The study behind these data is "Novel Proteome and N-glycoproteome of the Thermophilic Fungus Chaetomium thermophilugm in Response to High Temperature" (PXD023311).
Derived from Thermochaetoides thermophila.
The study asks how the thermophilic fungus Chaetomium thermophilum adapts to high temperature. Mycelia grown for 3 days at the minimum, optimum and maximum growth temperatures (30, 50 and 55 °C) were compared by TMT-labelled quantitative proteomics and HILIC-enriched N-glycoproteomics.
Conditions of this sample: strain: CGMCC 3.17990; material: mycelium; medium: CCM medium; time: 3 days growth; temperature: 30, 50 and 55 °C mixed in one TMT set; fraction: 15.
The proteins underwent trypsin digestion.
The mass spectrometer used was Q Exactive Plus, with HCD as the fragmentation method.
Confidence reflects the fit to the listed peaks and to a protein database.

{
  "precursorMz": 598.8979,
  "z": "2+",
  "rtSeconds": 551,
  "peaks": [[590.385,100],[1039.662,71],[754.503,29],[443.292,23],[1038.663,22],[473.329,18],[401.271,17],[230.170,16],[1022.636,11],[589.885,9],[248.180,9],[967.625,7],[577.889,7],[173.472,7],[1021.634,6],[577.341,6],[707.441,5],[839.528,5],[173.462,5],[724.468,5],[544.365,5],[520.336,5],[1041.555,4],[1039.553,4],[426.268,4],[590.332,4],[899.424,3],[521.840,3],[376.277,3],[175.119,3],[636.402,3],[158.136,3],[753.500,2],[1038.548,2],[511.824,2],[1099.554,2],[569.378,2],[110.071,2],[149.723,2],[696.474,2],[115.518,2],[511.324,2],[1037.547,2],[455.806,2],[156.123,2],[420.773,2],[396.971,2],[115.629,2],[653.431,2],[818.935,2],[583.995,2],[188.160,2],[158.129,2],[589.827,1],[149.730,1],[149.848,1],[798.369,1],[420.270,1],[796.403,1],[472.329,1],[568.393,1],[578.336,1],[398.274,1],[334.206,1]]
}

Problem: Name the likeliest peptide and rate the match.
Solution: {"[TMT6plex]-GRPLAPK[TMT6plex]": "99%"}

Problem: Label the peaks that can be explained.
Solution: 230.170 -> intact tag, 376.277 -> y1, 426.268 -> b2-NH3, 443.292 -> b2, 455.806 -> y6^2, 473.329 -> y2, 544.365 -> y3, 590.385 -> p-NH3^2, 636.402 -> b4-NH3, 653.431 -> b4, 696.474 -> a5, 707.441 -> b5-NH3, 724.468 -> b5, 754.503 -> y5

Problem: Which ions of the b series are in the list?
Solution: b2, b4 and b5.